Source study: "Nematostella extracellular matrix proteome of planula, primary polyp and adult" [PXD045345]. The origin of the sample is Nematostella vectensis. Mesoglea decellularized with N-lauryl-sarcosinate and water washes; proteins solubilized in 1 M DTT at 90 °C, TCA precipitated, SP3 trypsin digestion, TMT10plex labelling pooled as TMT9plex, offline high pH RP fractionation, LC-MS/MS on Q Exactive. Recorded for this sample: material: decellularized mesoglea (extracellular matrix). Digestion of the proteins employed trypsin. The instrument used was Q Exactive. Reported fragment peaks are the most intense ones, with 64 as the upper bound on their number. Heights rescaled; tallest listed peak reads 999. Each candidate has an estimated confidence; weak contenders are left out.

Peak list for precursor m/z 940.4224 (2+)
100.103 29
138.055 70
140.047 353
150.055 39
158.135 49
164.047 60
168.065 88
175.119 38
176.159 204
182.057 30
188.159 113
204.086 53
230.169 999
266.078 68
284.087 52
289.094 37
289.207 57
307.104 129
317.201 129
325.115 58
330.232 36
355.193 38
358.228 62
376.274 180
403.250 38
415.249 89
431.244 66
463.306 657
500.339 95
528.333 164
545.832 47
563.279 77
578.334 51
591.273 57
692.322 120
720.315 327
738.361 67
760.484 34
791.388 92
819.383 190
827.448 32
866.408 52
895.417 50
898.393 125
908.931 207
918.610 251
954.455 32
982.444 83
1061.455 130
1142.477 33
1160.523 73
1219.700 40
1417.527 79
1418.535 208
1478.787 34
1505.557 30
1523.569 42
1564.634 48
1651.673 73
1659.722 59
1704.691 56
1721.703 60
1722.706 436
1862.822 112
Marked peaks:
376.274	y1
463.306	y2
578.334	y3
738.361	y4
898.393	y5
1061.455	y6
1160.523	y7
317.201	b1
431.244	b2
591.273	b3
720.315	b4
819.383	b5
982.444	b6
1142.477	b7
1417.527	b9
289.207	a1
403.250	a2
563.279	a3
692.322	a4
791.388	a5
954.455	a6
230.169	cleaved tag
Best hit: [TMT6plex]-SNC[Carbamidomethyl]EVYC[Carbamidomethyl]C[Carbamidomethyl]DSK[TMT6plex]
Conf.: firm
Alternatives: n/a
Formula: C70[13C]8H124N18[15N]2O27S3; Error: -0.7 ppm; Intensity explained: 49%; Backbone bonds with an ion: 10 of 10; From protein: Uncharacterized protein (NEMVEDRAFT_v1g246192, A7SMG6); Protein positions: 88-98; Observed mass: 1878.830 Da